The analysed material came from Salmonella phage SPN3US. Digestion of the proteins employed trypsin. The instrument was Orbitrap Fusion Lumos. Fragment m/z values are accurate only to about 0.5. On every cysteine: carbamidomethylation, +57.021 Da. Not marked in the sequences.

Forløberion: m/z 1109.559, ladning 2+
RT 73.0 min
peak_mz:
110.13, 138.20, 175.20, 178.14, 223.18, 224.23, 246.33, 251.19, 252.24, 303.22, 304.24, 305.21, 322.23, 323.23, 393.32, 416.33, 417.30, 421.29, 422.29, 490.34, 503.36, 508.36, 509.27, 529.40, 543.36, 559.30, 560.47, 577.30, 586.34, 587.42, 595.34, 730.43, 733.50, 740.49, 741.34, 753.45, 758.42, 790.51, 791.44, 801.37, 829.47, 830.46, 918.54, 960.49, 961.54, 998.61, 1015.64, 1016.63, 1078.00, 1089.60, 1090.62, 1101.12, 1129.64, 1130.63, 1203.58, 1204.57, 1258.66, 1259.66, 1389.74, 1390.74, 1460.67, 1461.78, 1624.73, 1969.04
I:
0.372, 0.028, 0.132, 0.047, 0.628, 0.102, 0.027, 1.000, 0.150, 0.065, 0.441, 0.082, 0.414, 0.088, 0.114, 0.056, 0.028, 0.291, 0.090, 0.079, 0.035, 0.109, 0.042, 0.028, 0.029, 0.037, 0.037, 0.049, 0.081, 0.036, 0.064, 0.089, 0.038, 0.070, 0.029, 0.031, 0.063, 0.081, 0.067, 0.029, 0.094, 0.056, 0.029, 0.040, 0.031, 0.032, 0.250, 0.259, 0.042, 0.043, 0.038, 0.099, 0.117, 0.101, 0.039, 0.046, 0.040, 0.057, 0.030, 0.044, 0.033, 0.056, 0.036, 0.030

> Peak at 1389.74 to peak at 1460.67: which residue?
Measured gap 70.93 versus residue mass 71.04: a match to alanine (A).

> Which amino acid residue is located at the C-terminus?
Arginine, written R.

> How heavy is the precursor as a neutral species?
Evaluating 2 × (m/z − 1.00728) gives 2217.103 Da.

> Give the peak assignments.
y1 175.20 | a2 223.18 | b2 251.19 | y2 303.22 | b3-H2O 304.24 | b3 322.23 | a4 393.32 | y3 416.33 | b4 421.29 | b4 isotope 422.29 | b5-H2O 490.34 | b5 508.36 | b5 isotope 509.27 | y4 529.40 | b6-H2O 577.30 | y5 586.34 | y5 isotope 587.42 | b6 595.34 | a7 730.43 | y6 733.50 | b7-H2O 740.49 | b7-H2O isotope 741.34 | b7 758.42 | y7 790.51 | a8 801.37 | b8 829.47 | b8 isotope 830.46 | y8 918.54 | b9 960.49 | b9 isotope 961.54 | y9-NH3 998.61 | y9 1015.64 | b10 1089.60 | y10 1129.64 | y10 isotope 1130.63 | b11 1203.58 | y11 1258.66 | y12 1389.74 | y13 1460.67

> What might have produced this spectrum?
1. HLAVSSYAMENPQGFGLLQR (prob. 99%)